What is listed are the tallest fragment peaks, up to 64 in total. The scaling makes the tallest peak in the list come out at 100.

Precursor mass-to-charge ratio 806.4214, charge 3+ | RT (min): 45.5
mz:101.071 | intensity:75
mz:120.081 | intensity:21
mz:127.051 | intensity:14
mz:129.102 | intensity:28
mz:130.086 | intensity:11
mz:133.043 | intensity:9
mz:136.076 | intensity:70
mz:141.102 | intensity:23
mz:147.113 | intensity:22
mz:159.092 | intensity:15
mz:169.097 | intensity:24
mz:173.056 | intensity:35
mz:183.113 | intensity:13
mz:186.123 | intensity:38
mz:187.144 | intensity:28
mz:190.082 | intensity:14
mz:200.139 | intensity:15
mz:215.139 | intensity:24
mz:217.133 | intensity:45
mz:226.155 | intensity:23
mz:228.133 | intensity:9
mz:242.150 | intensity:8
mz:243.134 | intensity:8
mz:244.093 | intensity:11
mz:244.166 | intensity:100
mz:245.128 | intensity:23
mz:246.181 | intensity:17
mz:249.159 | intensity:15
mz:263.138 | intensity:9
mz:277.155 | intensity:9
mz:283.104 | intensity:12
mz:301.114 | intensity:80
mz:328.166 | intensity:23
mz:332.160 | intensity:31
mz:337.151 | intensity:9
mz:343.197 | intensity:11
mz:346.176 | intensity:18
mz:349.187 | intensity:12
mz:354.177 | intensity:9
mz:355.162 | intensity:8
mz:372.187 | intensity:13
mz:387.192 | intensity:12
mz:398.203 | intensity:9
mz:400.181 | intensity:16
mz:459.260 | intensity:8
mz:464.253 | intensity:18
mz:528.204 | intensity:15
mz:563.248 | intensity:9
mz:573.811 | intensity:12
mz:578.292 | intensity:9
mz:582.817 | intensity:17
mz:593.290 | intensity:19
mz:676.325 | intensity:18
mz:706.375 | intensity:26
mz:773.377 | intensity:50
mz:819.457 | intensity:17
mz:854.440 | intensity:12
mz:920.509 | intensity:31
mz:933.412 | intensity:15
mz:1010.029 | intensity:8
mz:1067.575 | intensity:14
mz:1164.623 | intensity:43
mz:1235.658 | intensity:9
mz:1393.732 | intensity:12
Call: GDQVYIYK[Carbamidomethyl]SAAPFTLIEGYPK
Assignment confidence: 0.75
Measured neutral mass: 2416.242 Da
Peaks accounted for: 244.166 y2 | 301.114 b3 | 101.071 imm. Q | 136.076 imm. Y | 217.133 int(PF-CO) | 1164.623 y10 | 173.056 b2 | 920.509 y8 | 187.144 int(TL-CO) | 129.102 y1-H2O | 706.375 y6 | 169.097 int(AP) | 215.139 int(TL) | 141.102 int(AP-CO) | 226.155 y2-H2O | 245.128 int(PF) | 328.166 int(PFT-H2O) | 147.113 y1 | 120.081 imm. F | 593.290 y5 | 346.176 int(PFT) | 676.325 b6 | 464.253 y4 | 582.817 y10 2+ | 819.457 y7 | 400.181 b4 | 200.139 int(QV-CO) | 249.159 int(YI-CO) | 1067.575 y9 | 372.187 a4 | 349.187 int(YK[Carbamidomethyl]) | 573.811 y10-H2O 2+ | 283.104 b3-H2O | 1393.732 y13 | 130.086 y1-NH3 | 244.093 int(DQ) | 228.133 int(QV) | 277.155 int(YI) | 263.138 int(VY) | 1235.658 y11 | 563.248 b5 | 243.134 int(IE) | 459.260 int(PFTL)

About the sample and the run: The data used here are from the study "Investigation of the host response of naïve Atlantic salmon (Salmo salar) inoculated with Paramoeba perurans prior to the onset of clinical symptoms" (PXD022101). Species sampled: Salmo salar. Sample details: material: blood serum. Proteolytic enzyme: trypsin. The measurements used Q Exactive as the mass spectrometer and HCD for fragmentation.